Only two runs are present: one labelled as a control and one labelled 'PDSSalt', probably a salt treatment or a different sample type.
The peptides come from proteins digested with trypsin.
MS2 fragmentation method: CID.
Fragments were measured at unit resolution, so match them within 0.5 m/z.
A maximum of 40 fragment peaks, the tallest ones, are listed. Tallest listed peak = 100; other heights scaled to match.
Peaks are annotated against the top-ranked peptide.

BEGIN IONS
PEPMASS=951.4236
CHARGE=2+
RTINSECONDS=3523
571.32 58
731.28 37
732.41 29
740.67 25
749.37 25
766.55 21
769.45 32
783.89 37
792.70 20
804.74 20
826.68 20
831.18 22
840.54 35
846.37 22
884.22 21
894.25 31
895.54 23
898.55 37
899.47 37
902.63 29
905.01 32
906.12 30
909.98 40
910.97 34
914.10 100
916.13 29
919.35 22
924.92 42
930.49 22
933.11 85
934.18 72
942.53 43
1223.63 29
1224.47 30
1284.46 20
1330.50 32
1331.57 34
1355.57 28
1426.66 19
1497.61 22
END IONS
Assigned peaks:
- y9, 846.37
- b11, 1284.46
- b12, 1355.57
- b13, 1426.66
- b14, 1497.61
- b14^2, 749.37
- b17^2, 914.10
- p-H2O^2, 942.53
Candidates, best first:
  QDYFSDDGKEVAAASLEG [90%]
Modified residues: none
Precursor mass error: -0.0 ppm
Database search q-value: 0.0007
Measured neutral mass: 1900.833 Da
Order not fixed by the main ion series: Q1-K9, E10-V11, S15-E17